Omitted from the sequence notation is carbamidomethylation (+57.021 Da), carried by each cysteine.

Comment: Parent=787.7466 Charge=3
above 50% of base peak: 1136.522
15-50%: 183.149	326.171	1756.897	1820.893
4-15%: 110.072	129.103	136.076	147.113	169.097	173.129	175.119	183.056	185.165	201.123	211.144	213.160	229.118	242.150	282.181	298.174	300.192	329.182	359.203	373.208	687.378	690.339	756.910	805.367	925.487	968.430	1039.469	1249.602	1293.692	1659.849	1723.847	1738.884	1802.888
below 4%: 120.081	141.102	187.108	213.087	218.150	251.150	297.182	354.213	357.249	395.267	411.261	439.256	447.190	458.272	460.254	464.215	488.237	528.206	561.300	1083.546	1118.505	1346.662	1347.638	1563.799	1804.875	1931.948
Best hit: IVSLQPPGM(ox)EPLSAHTAASPVSR (90%)
PTMs: oxidation on M9 | Monoisotopic mass: 2360.2158 Da | Precursor mass error: +0.9 ppm | Backbone bonds with an ion: 10 of 22 | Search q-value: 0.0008 | From protein: Coronin (LOC118270966, A0A9R0ELY1) | Taxon: Spodoptera frugiperda | Order not fixed by the main ion series: I1-V2, L4-Q5, P7-E10, P11-L12, S13-A14, H15-T16, A17-S19, P20-S22
Fragment assignments: 175.119 = y1, 458.272 = y4, 687.378 = y7, 925.487 = y9, 1083.546 = y11, 1293.692 = y13, 1723.847 = y17, 1820.893 = y18, 213.160 = b2, 300.192 = b3, 1659.849 = y17-64, 1756.897 = y18-64, 1802.888 = y18-18, 282.181 = b3-18, 395.267 = b4-18, 185.165 = a2, 298.174 = int. PLS, 329.182 = int. SLQ, 110.072 = imm(H)

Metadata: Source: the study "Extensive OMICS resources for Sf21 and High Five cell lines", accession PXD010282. Species in the dataset: Spodoptera frugiperda and Trichoplusia ni. Sample details: strain: Sf21; material: cells; extract: tryptic peptides, high pH reversed-phase prefractionated; method: MaxQuant Andromeda peak list, HCD FTMS. Protein cleavage by trypsin. Charge deconvolution was applied to those fragments whose charge was readable.